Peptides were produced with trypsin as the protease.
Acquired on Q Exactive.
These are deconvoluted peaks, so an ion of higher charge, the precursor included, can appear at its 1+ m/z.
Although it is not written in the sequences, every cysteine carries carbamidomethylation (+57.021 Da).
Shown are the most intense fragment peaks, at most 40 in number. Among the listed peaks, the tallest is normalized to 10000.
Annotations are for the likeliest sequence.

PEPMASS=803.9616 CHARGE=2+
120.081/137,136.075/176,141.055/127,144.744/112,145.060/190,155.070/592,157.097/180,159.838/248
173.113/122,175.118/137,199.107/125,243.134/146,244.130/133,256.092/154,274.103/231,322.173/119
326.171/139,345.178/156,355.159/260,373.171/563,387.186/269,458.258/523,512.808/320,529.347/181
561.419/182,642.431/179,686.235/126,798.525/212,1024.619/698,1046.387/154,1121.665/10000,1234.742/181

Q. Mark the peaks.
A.
- y1, 175.118
- y5, 529.347
- y6, 642.431
- y8, 798.525
- y10, 1024.619
- y10²⁺, 512.808
- y11, 1121.665
- y12, 1234.742
- b2, 157.097
- b3, 244.130
- b4, 373.171
- b4-H2O, 355.159
- a4, 345.178
- internal GS, 145.060
- internal EL, 243.134
- internal GSE-H2O, 256.092
- internal GSE, 274.103
- internal GSEL, 387.186

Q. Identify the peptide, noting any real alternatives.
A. VGSELPPEGVLGALLR, very high

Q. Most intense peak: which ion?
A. m/z 1121.665 is due to y11, that is, the last 11 residues (PPEGVLGALLR), charge 1+.

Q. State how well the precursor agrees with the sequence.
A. The error is -0.2 ppm, given a calculated m/z of 803.9618.

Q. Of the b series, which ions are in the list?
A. b2, b3 and b4.

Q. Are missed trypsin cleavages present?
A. Count: 0.